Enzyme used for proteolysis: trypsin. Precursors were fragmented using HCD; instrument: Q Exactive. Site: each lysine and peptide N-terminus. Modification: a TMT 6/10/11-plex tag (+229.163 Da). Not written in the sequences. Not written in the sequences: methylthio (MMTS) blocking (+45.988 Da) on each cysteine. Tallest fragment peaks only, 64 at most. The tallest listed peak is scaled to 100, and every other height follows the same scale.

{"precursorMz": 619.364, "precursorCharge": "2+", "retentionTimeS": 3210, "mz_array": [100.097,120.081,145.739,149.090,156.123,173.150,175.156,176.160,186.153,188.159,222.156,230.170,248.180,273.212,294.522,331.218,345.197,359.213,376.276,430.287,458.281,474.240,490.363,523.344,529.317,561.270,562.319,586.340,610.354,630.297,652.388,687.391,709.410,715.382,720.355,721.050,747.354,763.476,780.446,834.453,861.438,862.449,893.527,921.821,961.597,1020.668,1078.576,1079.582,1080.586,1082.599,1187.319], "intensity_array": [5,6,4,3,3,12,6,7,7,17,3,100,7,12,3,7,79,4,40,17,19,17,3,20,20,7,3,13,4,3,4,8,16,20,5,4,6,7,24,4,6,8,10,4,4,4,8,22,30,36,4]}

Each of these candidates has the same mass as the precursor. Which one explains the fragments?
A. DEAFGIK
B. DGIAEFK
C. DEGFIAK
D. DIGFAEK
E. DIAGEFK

E, DIAGEFK. Looking at matched b and y ions, we get 5 for A, 8 for B, 5 for C, 6 for D and 12 for E.

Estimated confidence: 0.99
Ion assignments: [(376.28, "y1"), (523.34, "y2"), (652.39, "y3"), (709.41, "y4"), (780.45, "y5"), (893.53, "y6"), (345.20, "b1"), (458.28, "b2"), (529.32, "b3"), (586.34, "b4"), (715.38, "b5"), (862.45, "b6"), (430.29, "a2"), (687.39, "a5"), (834.45, "a6"), (610.35, "precursor-H2O++"), (120.08, "immonium F"), (230.17, "whole tag")]